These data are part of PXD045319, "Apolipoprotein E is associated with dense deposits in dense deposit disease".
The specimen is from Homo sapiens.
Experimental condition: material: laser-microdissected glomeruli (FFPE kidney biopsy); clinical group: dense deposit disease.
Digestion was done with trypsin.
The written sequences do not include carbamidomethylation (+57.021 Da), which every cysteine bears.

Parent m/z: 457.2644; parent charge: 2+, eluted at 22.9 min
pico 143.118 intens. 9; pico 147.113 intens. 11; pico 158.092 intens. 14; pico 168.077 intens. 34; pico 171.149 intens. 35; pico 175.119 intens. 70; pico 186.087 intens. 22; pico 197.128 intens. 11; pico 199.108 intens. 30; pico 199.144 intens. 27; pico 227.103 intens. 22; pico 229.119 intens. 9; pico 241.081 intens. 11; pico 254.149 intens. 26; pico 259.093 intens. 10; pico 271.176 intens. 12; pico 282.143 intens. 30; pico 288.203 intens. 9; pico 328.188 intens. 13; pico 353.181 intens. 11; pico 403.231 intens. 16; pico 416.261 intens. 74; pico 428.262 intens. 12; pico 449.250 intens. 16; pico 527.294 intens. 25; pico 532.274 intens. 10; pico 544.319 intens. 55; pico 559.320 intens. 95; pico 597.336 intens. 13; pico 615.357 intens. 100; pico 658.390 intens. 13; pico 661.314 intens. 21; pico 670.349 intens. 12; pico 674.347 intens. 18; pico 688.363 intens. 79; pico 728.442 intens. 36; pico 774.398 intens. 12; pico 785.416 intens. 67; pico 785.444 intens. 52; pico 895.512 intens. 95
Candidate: QGIAQGAIR
Conf.: 99%
Alternatives: -
Calculated monoisotopic mass: 912.5141 Da | Mass error: +0.1 ppm | Explained intensity: 40% | Backbone bonds with an ion: 6 of 8 | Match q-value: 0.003 | Organism: Homo sapiens | Observed mass: 912.514 Da
Fragment ions: 615.357: y6, 416.261: y4, 175.119: y1, 544.319: y5, 728.442: y7, 168.077: b2-18, 282.143: b3-17, 527.294: y5-17, 186.087: b2, 158.092: a2, 271.176: a3, 353.181: b4-17, 288.203: y2